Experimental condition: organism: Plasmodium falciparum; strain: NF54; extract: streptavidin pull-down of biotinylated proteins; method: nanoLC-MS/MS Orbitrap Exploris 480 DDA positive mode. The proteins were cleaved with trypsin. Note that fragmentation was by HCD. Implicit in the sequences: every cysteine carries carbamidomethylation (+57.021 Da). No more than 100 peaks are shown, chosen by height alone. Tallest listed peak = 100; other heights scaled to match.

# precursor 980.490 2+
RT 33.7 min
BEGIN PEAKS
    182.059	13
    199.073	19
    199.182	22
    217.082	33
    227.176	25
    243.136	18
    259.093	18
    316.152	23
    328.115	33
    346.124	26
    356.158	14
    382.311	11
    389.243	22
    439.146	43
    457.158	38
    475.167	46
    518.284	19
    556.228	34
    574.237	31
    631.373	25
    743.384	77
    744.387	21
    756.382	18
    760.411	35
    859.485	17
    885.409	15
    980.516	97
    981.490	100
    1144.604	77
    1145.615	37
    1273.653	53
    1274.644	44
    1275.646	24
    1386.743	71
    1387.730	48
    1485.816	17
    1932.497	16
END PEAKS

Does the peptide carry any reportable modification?
No, none to report.

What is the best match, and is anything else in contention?
- EESEVIEGEVVEIEIEK (prob. 99%)

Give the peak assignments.
- 199.073: internal ES-H2O
- 217.082: internal ES
- 243.136: internal IE
- 259.093: b2
- 316.152: internal SEV
- 328.115: b3-H2O
- 346.124: b3
- 389.243: y3
- 457.158: b4-H2O
- 475.167: b4
- 518.284: y4
- 556.228: b5-H2O
- 574.237: b5
- 631.373: y5
- 743.384: y6-NH3
- 744.387: y6-NH3 13C
- 760.411: y6
- 859.485: y7
- 1144.604: y10
- 1145.615: y10 13C
- 1273.653: y11
- 1386.743: y12
- 1485.816: y13

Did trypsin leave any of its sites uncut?
No site was missed.

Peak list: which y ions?
y3, y4, y5, y6, y7, y10, y11, y12 and y13.